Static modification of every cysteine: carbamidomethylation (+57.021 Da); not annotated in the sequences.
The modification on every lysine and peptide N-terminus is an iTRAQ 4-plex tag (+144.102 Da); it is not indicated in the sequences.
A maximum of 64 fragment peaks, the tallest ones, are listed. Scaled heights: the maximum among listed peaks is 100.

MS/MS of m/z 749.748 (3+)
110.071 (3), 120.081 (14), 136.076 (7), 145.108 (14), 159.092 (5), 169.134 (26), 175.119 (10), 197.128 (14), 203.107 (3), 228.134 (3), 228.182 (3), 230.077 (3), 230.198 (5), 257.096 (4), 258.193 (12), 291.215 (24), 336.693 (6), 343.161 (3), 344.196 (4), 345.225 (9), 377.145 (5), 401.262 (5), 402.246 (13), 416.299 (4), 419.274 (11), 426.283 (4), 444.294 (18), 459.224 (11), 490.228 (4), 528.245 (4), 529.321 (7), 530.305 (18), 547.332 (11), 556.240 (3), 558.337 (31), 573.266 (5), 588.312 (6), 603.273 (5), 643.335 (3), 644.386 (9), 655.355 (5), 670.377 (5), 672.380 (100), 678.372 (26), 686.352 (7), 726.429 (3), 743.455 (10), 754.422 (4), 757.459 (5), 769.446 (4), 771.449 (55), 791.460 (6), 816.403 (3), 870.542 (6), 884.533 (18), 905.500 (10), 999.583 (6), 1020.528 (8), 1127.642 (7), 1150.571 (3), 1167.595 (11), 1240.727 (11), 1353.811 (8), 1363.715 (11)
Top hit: ISVNNVLPVFDNLMQQK - very strong, 99%
Backbone bonds with an ion: 15 of 16
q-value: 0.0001
Neutral mass: 2246.222 Da
Peptide ends: one end was not made by the enzyme
Stretches of unproven order: P8-V9
Peak identities: 291.215 y1, 419.274 y2, 547.332 y3, 678.372 y4, 791.460 y5, 905.500 y6, 1020.528 y7, 1167.595 y8, 1363.715 y10, 258.193 b1, 345.225 b2, 444.294 b3, 558.337 b4, 672.380 b5, 771.449 b6, 884.533 b7, 401.262 y2-H2O, 402.246 y2-NH3, 529.321 y3-H2O, 530.305 y3-NH3, 1150.571 y8-NH3, 426.283 b3-H2O, 655.355 b5-NH3, 754.422 b6-NH3, 230.198 a1, 416.299 a3, 644.386 a5, 743.455 a6, 169.134 PV-CO internal, 197.128 PV internal, 228.134 NL internal, 230.077 DN internal, 343.161 DNL internal, 344.196 PVF internal, 377.145 FDN internal, 459.224 PVFD internal, 490.228 FDNL internal, 573.266 PVFDN internal, 686.352 PVFDNL internal, 120.081 imm. F, 145.108 whole tag

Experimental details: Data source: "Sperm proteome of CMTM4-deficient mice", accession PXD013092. Sampled organism(s): Mus musculus. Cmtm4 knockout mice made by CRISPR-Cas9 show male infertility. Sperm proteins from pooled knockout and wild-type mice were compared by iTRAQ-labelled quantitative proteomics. Experimental condition: material: sperm; itraq mix: Cmtm4 knockout and wild type. Peptides were generated by digestion with trypsin. Which instrument? Q Exactive.